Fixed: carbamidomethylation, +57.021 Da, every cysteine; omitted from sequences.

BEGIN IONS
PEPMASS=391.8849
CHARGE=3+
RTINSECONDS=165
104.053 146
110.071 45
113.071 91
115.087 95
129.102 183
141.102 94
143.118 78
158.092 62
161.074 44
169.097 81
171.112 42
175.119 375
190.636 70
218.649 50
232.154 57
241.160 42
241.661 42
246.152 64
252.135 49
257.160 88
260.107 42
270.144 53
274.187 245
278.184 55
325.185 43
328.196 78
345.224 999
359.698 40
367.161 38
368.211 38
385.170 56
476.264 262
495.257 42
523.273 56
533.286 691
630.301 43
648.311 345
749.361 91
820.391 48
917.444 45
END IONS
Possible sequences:
1. KKPATDGMAVR (prob. 99%)
Mods: none
Theoretical neutral mass: 1172.6336 Da
Share of listed intensity explained: 83%
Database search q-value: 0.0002
Order taken from the database: none
Labelled peaks: Imm-M 104.05 | b2^2 129.10 | internal PA-28 141.10 | internal AV-28 143.12 | y1-17 158.09 | internal PA 169.10 | internal AV 171.11 | y1 175.12 | internal PAT-18 252.14 | y2-17 257.16 | internal GMA 260.11 | internal PAT 270.14 | y2 274.19 | y3-17 328.20 | y3 345.22 | internal PATD 385.17 | y4 476.26 | y10^2 523.27 | y5 533.29 | y6-18 630.30 | y6 648.31 | y7 749.36 | y8 820.39 | y9 917.44

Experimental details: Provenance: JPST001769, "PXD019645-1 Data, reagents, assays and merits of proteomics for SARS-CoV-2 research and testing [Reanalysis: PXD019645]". The proteins underwent trypsin digestion. Recorded on Orbitrap Fusion Lumos.